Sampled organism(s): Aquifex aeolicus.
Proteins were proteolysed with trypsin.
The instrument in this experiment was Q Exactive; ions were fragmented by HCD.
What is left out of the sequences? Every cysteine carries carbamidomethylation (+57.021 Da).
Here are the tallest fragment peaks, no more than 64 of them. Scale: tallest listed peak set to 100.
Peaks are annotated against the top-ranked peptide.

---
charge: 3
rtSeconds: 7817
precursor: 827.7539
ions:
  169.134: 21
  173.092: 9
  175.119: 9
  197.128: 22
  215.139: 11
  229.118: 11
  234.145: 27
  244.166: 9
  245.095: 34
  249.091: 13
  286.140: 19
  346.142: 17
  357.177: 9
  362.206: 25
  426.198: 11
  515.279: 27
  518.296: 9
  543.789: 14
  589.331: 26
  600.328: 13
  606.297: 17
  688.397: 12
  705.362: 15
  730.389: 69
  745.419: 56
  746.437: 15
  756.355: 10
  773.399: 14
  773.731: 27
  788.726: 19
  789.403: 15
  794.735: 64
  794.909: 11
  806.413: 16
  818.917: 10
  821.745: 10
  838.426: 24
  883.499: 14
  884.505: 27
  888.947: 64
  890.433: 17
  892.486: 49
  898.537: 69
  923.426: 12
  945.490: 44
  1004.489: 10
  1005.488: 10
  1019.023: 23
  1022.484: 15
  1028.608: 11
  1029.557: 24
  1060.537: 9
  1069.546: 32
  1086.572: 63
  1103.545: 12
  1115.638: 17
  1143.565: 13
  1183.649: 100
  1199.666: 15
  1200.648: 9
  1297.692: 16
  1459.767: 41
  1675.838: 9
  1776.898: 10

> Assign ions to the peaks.
| m/z | ion |
|---|---|
| 730.389 | y15++ |
| 794.735 | y23+++ |
| 888.947 | y18++ |
| 1086.572 | y12 |
| 745.419 | y9 |
| 892.486 | y10 |
| 945.490 | y19++ |
| 1459.767 | y15 |
| 245.095 | int(PM[+15.9949]) |
| 1069.546 | y21++ |
| 234.145 | y2 |
| 515.279 | y11++ |
| 589.331 | y7 |
| 362.206 | y4 |
| 1029.557 | y11 |
| 838.426 | y17++ |
| 1019.023 | y20++ |
| 197.128 | b2 |
| 169.134 | a2 |
| 346.142 | int(PM[+15.9949]T) |
| 606.297 | int(PM[+15.9949]TFI) |
| 806.413 | b7 |
| 1199.666 | y13 |
| 1022.484 | b9 |
| 705.362 | b6 |
| 543.789 | y12++ |
| 249.091 | int(M[+15.9949]T) |
| 600.328 | y13++ |
| 688.397 | y8 |
| 215.139 | int(IT) |
| 794.909 | y16++ |
| 1776.898 | y18 |
| 1005.488 | b9-H2O M+1 |
| 821.745 | precursor-H2O+++ |
| 1004.489 | b9-H2O |
| 173.092 | y4-NH3++ |
| 1060.537 | b20++ |
| 1675.838 | y17 |

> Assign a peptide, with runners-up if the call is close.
{"VPM[+15.9949]TFITSEPYLGHFGVGGIGASK": "near certain"}